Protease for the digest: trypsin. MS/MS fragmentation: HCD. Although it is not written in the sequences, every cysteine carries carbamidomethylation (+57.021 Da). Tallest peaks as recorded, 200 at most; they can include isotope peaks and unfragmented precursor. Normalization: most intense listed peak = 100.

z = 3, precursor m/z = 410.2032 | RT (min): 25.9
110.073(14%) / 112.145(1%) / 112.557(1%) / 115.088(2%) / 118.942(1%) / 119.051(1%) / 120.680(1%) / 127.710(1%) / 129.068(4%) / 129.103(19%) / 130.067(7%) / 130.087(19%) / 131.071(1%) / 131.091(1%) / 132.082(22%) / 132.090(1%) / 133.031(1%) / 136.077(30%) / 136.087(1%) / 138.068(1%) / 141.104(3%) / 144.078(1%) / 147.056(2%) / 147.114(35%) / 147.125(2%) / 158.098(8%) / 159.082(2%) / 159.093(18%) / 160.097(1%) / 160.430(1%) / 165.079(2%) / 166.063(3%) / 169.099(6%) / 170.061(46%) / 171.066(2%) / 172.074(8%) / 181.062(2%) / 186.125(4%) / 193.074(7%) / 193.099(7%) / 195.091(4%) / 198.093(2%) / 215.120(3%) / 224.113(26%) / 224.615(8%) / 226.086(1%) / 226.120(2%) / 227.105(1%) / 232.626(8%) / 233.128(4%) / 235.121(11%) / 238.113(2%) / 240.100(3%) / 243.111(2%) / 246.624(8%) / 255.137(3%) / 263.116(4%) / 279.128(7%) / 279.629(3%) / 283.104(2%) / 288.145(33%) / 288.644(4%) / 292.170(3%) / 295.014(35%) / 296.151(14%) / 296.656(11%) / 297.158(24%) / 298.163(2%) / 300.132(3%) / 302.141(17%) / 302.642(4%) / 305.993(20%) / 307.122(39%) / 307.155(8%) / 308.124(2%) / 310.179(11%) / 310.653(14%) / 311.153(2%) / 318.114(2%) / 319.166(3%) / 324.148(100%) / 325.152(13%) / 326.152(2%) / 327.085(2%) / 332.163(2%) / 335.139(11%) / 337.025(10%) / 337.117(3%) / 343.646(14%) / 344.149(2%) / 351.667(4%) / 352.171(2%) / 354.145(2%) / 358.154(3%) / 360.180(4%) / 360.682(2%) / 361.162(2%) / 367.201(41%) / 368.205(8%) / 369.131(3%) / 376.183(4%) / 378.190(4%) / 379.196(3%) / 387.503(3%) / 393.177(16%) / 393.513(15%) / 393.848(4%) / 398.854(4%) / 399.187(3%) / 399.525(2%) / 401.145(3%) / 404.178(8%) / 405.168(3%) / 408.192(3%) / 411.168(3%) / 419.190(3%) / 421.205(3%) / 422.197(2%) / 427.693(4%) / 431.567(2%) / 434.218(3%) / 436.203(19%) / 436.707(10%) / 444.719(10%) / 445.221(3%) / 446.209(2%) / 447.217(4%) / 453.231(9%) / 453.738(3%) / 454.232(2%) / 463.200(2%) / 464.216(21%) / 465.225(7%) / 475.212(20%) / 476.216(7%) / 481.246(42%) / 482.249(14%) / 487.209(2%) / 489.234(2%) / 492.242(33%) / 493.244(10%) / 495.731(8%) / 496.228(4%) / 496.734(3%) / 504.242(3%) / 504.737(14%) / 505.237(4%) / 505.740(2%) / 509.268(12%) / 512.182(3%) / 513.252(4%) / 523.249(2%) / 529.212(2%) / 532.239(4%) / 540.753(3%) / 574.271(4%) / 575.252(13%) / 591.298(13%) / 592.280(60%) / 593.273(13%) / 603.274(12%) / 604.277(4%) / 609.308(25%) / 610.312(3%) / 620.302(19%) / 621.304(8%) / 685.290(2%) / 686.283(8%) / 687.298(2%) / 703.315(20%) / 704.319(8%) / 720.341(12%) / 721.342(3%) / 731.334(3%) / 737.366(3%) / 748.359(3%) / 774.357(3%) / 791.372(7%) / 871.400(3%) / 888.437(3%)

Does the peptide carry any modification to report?
No, none.

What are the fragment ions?
110.073 imm(H) | 129.103 y1-H2O | 130.087 y1-NH3 | 131.091 y1-NH3+i | 136.077 imm(Y) | 141.104 internal PA-CO | 144.078 internal NG-CO | 147.114 y1 | 159.093 imm(W) | 160.097 imm(W)+i | 169.099 internal PA | 172.074 internal NG | 235.121 internal HP | 243.111 internal QN | 246.624 b4^2 | 292.170 y2-H2O | 296.151 a2 | 297.158 internal PAQ | 298.163 internal PAQ+i | 300.132 internal QNG | 302.141 b5-NH3^2 | 302.642 b5-NH3^2+i | 310.179 y2 | 310.653 b5^2 | 311.153 b5^2+i | 324.148 b2 | 325.152 b2+i | 326.152 b2+2i | 335.139 internal NGY | 367.201 y3 | 368.205 y3+i | 421.205 b3 | 434.218 internal HPAQ | 444.719 y8-NH3^2 | 445.221 y8-NH3^2+i | 453.231 y8^2 | 453.738 y8^2+i | 463.200 internal QNGY | 464.216 y4-NH3 | 481.246 y4 | 482.249 y4+i | 492.242 b4 | 493.244 b4+i | 513.252 y9-NH3^2 | 592.280 y5-NH3 | 603.274 b5-NH3 | 604.277 b5-NH3+i | 609.308 y5 | 610.312 y5+i | 620.302 b5 | 621.304 b5+i | 720.341 y6-NH3 | 721.342 y6-NH3+i | 731.334 b6-NH3 | 737.366 y6 | 748.359 b6 | 791.372 y7-NH3 | 888.437 y8-NH3

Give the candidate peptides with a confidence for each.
{"WHPAQQNGYK": "confident, 99%"}

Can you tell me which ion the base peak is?
The ion at m/z 324.148 is b2, corresponding to the first 2 residues (WH), charge 1+.

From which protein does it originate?
Spermatogenesis-associated protein 46 (SPATA46, Q5T0L3), residues 175 to 184.

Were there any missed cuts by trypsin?
No, none.

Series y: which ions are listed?
y1, y2, y3, y4, y5, y6 and y8.